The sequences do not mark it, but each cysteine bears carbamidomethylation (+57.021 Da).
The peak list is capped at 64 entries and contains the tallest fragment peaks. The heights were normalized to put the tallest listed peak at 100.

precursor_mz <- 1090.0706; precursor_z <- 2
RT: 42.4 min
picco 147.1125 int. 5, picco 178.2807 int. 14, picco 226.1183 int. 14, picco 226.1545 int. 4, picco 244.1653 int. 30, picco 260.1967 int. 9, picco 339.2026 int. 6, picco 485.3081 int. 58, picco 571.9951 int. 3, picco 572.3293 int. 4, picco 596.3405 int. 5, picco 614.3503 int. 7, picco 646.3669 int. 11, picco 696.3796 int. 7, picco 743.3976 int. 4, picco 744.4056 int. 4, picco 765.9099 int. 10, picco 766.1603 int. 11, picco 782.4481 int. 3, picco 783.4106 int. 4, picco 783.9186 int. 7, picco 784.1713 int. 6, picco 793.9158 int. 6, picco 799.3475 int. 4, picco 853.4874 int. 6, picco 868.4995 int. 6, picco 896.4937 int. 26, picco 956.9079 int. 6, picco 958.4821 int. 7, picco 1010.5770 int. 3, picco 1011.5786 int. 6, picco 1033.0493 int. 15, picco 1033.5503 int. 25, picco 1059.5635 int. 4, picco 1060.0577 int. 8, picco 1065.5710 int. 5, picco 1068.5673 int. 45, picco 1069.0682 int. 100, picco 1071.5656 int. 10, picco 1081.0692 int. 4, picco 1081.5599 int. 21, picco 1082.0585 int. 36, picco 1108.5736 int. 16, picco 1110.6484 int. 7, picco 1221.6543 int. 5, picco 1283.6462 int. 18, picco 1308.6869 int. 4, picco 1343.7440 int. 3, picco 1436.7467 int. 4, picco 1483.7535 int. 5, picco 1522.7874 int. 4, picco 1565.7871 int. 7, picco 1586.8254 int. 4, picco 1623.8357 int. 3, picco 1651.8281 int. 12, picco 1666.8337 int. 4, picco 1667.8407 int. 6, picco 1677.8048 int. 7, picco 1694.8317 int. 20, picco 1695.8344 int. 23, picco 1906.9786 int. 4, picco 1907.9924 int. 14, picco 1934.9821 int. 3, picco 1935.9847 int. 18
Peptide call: [Carbamyl]-APSRQISLPDLSQEEPQLK
Confidence: 0.70
Fragment annotation: 485.3081: y(4)+ | 1082.0585: precursor-NH3++ isotope | 896.4937: b(8)+ | 1033.5503: y(18)++ isotope | 1695.8344: b(15)+ isotope | 1081.5599: precursor-NH3++ | 1694.8317: b(15)+ | 1283.6462: y(11)+ | 1108.5736: b(10)+ | 1033.0493: y(18)++ | 1071.5656: y(9)+ | 260.1967: y(2)+ | 958.4821: y(8)+ | 614.3503: y(5)+ | 696.3796: b(6)+ | 1565.7871: b(14)+ | 1677.8048: b(15)-NH3+ | 339.2026: internal PQL | 868.4995: a(8)+ | 1667.8407: a(15)+ isotope | 147.1125: y(1)+ | 1221.6543: b(11)+ | 596.3405: y(5)-H2O+ | 1483.7535: y(13)+ | 783.4106: b(7)+ | 1081.0692: precursor-H2O++ | 1308.6869: b(12)+ | 1666.8337: a(15)+ | 1436.7467: b(13)+ | 743.3976: y(6)+

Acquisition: Organisms in this study: Homo sapiens and Mus musculus. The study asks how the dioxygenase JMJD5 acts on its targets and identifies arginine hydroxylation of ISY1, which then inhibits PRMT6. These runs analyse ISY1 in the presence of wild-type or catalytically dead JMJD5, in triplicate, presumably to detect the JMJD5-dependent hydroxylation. enzyme=trypsin. Instrument: Orbitrap Fusion Lumos; fragmentation: HCD.